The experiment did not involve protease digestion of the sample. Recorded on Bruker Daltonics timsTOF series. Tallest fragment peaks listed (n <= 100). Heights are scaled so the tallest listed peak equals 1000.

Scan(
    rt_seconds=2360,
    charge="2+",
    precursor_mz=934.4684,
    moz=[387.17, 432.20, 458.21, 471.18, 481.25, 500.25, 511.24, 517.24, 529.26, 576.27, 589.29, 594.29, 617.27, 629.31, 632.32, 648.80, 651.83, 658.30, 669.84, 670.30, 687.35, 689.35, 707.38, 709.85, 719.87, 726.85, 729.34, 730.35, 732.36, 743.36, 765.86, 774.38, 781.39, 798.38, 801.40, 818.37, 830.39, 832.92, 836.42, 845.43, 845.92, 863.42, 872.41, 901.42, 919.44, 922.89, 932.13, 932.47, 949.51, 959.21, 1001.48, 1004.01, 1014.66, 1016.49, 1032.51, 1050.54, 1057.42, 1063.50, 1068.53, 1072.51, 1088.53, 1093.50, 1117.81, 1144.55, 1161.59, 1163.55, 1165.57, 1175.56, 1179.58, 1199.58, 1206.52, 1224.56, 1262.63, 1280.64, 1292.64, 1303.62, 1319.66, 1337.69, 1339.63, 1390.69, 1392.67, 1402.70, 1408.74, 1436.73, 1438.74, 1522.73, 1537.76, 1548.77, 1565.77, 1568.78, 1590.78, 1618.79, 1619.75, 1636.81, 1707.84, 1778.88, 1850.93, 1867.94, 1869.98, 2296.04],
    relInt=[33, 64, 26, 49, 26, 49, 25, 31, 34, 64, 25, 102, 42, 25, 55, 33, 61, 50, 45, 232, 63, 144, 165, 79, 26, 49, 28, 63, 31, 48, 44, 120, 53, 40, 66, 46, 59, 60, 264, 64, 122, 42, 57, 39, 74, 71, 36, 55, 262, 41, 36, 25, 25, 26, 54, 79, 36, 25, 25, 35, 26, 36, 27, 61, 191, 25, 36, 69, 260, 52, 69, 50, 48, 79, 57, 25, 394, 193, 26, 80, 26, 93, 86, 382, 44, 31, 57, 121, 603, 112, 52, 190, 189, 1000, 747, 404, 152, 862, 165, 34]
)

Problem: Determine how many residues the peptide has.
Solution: A total of 18 residues.

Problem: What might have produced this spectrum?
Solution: QHQTVLELTETGVEAAAA, probability 99%

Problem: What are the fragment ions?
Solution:
432.20,y5
689.35,y8
818.37,y9
919.44,y10
1032.51,y11
594.29,b5
707.38,b6
836.42,b7
949.51,b8
1050.54,b9
1179.58,b10
1280.64,b11
1337.69,b12
1436.73,b13
1565.77,b14
1636.81,b15
1707.84,b16
1778.88,b17
901.42,y10-H2O
932.47,b8-NH3
1262.63,b11-H2O
632.32,b11-NH3^2
1319.66,b12-H2O
709.85,b13-H2O^2
1548.77,b14-NH3
774.38,b14-H2O^2
1618.79,b15-H2O
1619.75,b15-NH3
845.43,b16-H2O^2
845.92,b16-NH3^2
1408.74,a13
1537.76,a14
1867.94,parent

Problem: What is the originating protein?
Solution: Plasma protease C1 inhibitor (SERPING1, P05155), residues 442 to 459.